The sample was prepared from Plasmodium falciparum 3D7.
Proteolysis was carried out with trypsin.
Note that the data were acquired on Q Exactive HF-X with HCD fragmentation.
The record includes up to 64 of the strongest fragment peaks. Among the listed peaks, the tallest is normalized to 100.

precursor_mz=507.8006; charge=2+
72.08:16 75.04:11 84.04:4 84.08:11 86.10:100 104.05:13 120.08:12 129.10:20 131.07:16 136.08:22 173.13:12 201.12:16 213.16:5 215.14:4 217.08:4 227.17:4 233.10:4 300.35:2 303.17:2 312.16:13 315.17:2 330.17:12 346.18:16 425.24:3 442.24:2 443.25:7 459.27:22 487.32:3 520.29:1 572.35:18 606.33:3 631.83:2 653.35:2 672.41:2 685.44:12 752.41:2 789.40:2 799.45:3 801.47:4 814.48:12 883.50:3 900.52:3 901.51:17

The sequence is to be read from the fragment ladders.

A neutral mass of 1013.587 Da follows from the precursor at m/z 507.8006 with charge 2+.

The y ions, taken from the C-terminus, build up from water plus a proton (19.018):
y? 346.18: +327.16 = residues not identified by this step
y? 459.27: +113.09 = L/I
y? 572.35: +113.08 = L/I
y? 685.44: +113.09 = L/I
y? 814.48: +129.04 = E
y? 901.51: +87.03 = S
MH+ - last y ion: 113.08 = L/I

b fragments, read from the N-terminus, starting with one proton (1.007):
b2 201.12: +200.11 = a gap, perhaps L/I + S, or T + V
b3 330.17: +129.05 = E
b4 443.25: +113.08 = L/I

Together the steps give LSELLL[327.16], with each open stretch written as its mass. Each L may be isoleucine.

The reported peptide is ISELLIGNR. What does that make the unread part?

GNR accounts for the 327.16 gap (calc. 327.166).
Total: 1013.587 Da calculated, 1013.587 Da from the precursor.

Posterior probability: 99%
Peaks accounted for: y3+ = 346.18; y4+ = 459.27; y5+ = 572.35; y6+ = 685.44; y7+ = 814.48; y8+ = 901.51; b2+ = 201.12; b3+ = 330.17; b4+ = 443.25; y4-NH3+ = 442.24; y8-H2O+ = 883.50; b3-H2O+ = 312.16; b4-H2O+ = 425.24; a2+ = 173.13; SE internal = 217.08; LL internal = 227.17; E-H2O immonium = 84.04; L/I immonium = 86.10